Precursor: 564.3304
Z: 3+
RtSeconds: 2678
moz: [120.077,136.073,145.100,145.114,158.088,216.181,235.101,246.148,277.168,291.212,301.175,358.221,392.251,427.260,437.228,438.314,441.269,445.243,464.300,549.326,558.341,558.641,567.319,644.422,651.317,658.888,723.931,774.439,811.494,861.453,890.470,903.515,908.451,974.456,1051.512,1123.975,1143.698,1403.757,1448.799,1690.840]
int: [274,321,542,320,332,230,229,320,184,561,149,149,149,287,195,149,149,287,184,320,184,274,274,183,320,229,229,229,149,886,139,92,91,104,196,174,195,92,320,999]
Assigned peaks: 651.317 y5, 861.453 y7, 567.319 y8^2, 358.221 b2, 558.341 b4, 464.300 b6^2, 658.888 b9^2, 216.181 a1
Best hit: [iTRAQ4plex]-VNSIK[iTRAQ4plex]PLFEEAR
Match confidence: 99%
PTMs: an iTRAQ 4-plex tag on the N-terminus and an iTRAQ 4-plex tag on K5
Chemical formula: C71[13C]6H127N19[15N]2O21
Share of listed intensity explained: 23%
Bond coverage: 6 of 11
Measured neutral mass: 1689.969 Da

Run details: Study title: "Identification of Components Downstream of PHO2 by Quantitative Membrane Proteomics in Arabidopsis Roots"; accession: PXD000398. The sample was sourced from Arabidopsis thaliana. The digestion used trypsin. For these measurements the instrument was TripleTOF 5600.